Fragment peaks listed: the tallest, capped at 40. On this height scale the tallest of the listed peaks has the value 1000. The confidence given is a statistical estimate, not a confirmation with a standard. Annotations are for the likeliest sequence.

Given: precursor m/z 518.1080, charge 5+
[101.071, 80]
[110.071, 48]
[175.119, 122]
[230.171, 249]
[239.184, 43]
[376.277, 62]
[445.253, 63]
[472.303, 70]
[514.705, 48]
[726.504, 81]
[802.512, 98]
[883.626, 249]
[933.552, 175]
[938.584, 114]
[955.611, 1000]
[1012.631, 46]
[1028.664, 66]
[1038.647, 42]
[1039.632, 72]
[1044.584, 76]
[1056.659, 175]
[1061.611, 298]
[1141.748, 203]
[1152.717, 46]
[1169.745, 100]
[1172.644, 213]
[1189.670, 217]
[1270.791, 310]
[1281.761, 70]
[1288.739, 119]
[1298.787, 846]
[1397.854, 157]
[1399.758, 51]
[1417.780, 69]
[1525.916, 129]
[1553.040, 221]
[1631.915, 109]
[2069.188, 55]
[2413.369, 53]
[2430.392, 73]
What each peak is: 101.071 [immonium Q] | 175.119 [y1] | 230.171 [whole tag] | 445.253 [y4] | 514.705 [prec-NH3^5] | 726.504 [b2-NH3] | 802.512 [y5] | 933.552 [y6] | 938.584 [b4-NH3] | 955.611 [b4] | 1028.664 [a5] | 1038.647 [b5-H2O] | 1039.632 [b5-NH3] | 1044.584 [y7-NH3] | 1056.659 [b5] | 1061.611 [y7] | 1141.748 [a6] | 1152.717 [b6-NH3] | 1169.745 [b6] | 1172.644 [y8-NH3] | 1189.670 [y8] | 1270.791 [a7] | 1281.761 [b7-NH3] | 1288.739 [y9] | 1298.787 [b7] | 1397.854 [b8] | 1417.780 [y10] | 1525.916 [b9] | 1631.915 [y12]
Proposed sequence: [TMT6plex]-RK[TMT6plex]PDTIEVQQMK[TMT6plex]AQAR
Certainty: 0.99
Lower-ranked matches: n/a
PTMs: a TMT 6/10/11-plex tag on the N-terminus, a TMT 6/10/11-plex tag on K2 and a TMT 6/10/11-plex tag on K12 | Error: -0.3 ppm | Bonds covered: 10 of 15 | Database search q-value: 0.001 | Stretches of unproven order: R1-D4, A13-A15

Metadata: The analysed material came from Homo sapiens. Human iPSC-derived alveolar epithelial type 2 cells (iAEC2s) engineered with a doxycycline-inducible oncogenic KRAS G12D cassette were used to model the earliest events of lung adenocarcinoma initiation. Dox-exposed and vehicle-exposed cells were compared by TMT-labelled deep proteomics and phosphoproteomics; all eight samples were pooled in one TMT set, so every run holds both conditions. Experimental condition: strain: iPSC line with NKX2-1 GFP and SFTPC tdTomato reporters; material: iPSC-derived alveolar epithelial type 2 cells; genotype: doxycycline-inducible KRAS G12D in AAVS1; extract: whole proteome; tmt mix: doxycycline vs vehicle. Protease: trypsin. The peptides were measured on Q Exactive HF-X. Fragments with a clear isotope pattern were recalculated as singly charged ions.